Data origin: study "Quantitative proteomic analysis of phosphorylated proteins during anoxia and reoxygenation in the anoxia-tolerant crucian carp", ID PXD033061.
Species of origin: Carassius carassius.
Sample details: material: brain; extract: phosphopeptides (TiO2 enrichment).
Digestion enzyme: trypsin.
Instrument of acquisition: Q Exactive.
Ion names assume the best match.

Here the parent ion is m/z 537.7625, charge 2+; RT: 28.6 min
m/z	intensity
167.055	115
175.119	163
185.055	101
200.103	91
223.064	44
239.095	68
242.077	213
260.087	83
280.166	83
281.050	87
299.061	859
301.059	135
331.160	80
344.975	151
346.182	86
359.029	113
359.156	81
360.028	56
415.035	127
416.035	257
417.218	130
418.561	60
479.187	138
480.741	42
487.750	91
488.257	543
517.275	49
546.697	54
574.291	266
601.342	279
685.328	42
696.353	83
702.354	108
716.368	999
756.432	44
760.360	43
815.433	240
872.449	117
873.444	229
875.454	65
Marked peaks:
* 175.119 = y1
* 185.055 = b2-H2O
* 200.103 = internal AAG
* 242.077 = b3-H2O
* 260.087 = b3
* 331.160 = a4
* 346.182 = y3
* 359.156 = b4
* 417.218 = y4
* 488.257 = y5
* 601.342 = y6
* 716.368 = y7
* 815.433 = y8
* 872.449 = y9
Putative peptide: DSGVDIAAGNR 0.99
Chemical formula: C42H71N15O18
Theoretical neutral mass: 1073.5102 Da
Intensity explained: 48%
Bond coverage: 8 of 10
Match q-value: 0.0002
From protein: Trifunctional purine biosynthetic protein adenosine-3 (gart, A0A6P6NIV1)
Stretches of unproven order: D1-S2, G9-N10